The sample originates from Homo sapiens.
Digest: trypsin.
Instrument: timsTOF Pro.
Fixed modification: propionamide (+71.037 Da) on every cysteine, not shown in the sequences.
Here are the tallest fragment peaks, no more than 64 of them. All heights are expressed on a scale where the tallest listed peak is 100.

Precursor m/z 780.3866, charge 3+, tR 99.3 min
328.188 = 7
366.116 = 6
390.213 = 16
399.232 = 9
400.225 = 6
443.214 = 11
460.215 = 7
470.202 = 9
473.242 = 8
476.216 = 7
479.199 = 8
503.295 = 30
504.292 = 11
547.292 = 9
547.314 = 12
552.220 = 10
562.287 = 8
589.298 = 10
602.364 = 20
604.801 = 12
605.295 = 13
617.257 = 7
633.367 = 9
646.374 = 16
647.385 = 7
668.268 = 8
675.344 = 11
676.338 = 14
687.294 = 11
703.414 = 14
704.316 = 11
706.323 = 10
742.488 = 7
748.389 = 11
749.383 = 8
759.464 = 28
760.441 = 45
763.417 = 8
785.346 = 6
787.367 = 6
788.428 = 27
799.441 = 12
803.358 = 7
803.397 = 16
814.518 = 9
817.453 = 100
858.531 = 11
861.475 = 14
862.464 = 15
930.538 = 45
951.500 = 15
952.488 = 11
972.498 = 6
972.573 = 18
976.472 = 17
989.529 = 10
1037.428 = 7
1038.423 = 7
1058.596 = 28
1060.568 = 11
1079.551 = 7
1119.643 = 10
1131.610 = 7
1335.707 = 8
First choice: EATWESVSM[+15.9949]MLQLGGTVIGSAR
Estimated probability: 85%
Could also be: EATWESVSMM[+15.9949]LQLGGTVIGSAR (prob. 10%)
Positional isomers that this scan does not fully resolve.
Chemical formula: C99H163N27O34S2; Mass error: +3.5 ppm; Share of listed intensity explained: 43%; Cleavages seen: 11 of 21; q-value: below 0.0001; Protein match: ATP-dependent 6-phosphofructokinase, muscle type (PFKM, P08237); Location: 67-88; Observed mass: 2338.138 Da; Order taken from the database: E1-E5, S6-V7, S8-M9, M10-L11, G19-R22
Peak identities, assuming the first:
mz,ion
366.12,int(SM[+15.9949]M)
390.21,y4
400.23,y9-18^2
470.20,b4-18
479.20,int(SM[+15.9949]ML)
503.30,y5
602.36,y6
617.26,b5
703.41,y7
760.44,y8
785.35,b7-18
799.44,y9-18
803.36,b7
817.45,y9
930.54,y10
1037.43,b9
1038.42,b9 isotope
1058.60,y11
Probable second peptide in the scan: KAEAFQLYQEAAQLDMLLEK (3+), giving b5 547.29, y5 633.37, b6 675.34, y6 748.39, b7 788.43, y7 861.48, b8 951.50, y9 1060.57, b9 1079.55, y10 1131.61